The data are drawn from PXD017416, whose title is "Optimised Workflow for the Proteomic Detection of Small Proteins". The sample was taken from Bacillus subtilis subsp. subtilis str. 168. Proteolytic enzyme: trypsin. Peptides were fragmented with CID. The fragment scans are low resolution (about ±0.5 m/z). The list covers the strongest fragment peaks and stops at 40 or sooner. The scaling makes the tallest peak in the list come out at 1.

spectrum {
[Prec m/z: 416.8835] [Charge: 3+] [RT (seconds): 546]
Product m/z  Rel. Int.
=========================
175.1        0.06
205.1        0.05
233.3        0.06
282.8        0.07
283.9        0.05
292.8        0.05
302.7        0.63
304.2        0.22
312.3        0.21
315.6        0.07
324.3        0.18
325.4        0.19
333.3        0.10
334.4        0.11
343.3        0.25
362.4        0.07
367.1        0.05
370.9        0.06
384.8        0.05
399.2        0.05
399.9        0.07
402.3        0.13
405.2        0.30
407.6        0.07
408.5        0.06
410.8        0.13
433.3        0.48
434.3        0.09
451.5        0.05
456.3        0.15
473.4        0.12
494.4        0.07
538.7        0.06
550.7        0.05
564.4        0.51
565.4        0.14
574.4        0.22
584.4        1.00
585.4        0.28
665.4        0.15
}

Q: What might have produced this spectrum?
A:
  LRGEKTMEER (confidence 0.99)

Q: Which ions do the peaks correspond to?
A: 175.1 [y1] | 304.2 [y2] | 433.3 [y3] | 564.4 [y4] | 282.8 [y4^2] | 665.4 [y5] | 333.3 [y5^2] | 456.3 [b4] | 584.4 [b5] | 292.8 [b5^2] | 343.3 [b6^2] | 473.4 [b8^2] | 324.3 [y5-H2O^2] | 334.4 [b6-H2O^2] | 434.3 [y3 M+1] | 565.4 [y4 M+1] | 585.4 [b5 M+1]

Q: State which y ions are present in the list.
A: y1, y2, y3, y4 and y5.